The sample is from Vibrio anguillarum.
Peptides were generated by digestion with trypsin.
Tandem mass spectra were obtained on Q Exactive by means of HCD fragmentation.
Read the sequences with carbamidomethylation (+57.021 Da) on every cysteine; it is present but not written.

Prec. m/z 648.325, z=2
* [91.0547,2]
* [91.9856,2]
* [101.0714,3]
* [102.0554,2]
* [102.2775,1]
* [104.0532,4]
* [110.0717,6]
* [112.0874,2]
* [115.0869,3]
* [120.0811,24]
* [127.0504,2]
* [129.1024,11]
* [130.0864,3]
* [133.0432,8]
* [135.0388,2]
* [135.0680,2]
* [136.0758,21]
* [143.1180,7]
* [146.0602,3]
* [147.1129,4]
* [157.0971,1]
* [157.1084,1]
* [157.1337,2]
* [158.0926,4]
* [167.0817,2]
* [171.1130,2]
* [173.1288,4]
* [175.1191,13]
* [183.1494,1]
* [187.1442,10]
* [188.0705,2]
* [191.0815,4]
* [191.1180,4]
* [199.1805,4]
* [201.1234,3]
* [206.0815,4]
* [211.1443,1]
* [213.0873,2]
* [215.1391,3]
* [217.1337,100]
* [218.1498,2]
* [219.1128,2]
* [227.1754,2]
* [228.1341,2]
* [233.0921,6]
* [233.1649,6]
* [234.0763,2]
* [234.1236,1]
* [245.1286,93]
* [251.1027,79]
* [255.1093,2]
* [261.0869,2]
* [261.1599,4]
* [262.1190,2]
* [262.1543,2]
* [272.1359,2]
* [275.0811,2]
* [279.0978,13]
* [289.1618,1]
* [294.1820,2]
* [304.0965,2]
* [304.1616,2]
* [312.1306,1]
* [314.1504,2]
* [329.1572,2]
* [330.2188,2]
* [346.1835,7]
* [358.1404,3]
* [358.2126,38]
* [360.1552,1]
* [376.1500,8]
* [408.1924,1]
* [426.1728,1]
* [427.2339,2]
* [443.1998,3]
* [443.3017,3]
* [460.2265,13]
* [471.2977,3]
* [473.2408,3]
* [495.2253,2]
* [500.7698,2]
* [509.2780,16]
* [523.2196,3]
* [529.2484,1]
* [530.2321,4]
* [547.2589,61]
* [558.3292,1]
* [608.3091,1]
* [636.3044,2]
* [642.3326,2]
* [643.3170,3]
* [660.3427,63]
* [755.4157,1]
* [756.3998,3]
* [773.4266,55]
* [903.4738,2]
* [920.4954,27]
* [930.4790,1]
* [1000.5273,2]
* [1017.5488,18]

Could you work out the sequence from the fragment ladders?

Charge 2+ and m/z 648.325 put the neutral mass of the precursor at 1294.635 Da.

y fragments, read from the C-terminus, starting with one water and one proton (19.018):
y1 175.1191: +156.1013 = R
y2 289.1618: +114.0427 = N
y3 346.1835: +57.0217 = G
y4 460.2265: +114.0430 = N
y5 547.2589: +87.0324 = S
y6 660.3427: +113.0838 = L/I
y7 773.4266: +113.0839 = L/I
y8 920.4954: +147.0688 = F
y9 1017.5488: +97.0534 = P
Spacing between the final y ion and MH+: 278.09 = perhaps D + Y, or F + M, or M + M(+15.99) (order unknown)

b series, read from the N-terminus, starting from a proton (1.007):
b2 279.0978: +278.0905 = perhaps D + Y, or F + M, or M + M(+15.99) (order unknown)
b3 376.1500: +97.0522 = P
b4 523.2196: +147.0696 = F
b5 636.3044: +113.0848 = L/I

That gives [278.0905]PFLLSNGNR; these steps do not settle the rest. L is written for L/I.

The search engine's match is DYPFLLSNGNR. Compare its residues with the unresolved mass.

- DY: calculated 278.090, observed 278.0905
Whole peptide: calculated 1294.631 Da, measured 1294.635.

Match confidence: secure, 99%
Marked peaks: 112.09: Imm-R-NH3, 120.08: Imm-F, 136.08: Imm-Y, 157.11: y1-H2O, 158.09: y1-NH3, 173.13: int. LS-CO, 175.12: y1, 199.18: int. LL-CO, 201.12: int. LS, 217.13: int. PF-CO, 227.18: int. LL, 233.16: int. FL-CO, 245.13: int. PF, 251.10: a2, 261.09: b2-H2O, 261.16: int. FL, 272.14: y2-NH3, 279.10: b2, 289.16: y2, 329.16: y3-NH3, 346.18: y3, 358.14: b3-H2O, 358.21: int. PFL, 376.15: b3, 408.19: int. YPF, 443.20: y4-NH3, 460.23: y4, 471.30: int. PFLL, 495.23: a4, 500.77: y9-NH3^2, 509.28: y9^2, 523.22: b4, 529.25: y5-H2O, 530.23: y5-NH3, 547.26: y5, 558.33: int. PFLLS, 608.31: a5, 636.30: b5, 642.33: y6-H2O, 643.32: y6-NH3, 660.34: y6, 755.42: y7-H2O, 756.40: y7-NH3, 773.43: y7, 903.47: y8-NH3, 920.50: y8, 1000.53: y9-NH3, 1017.55: y9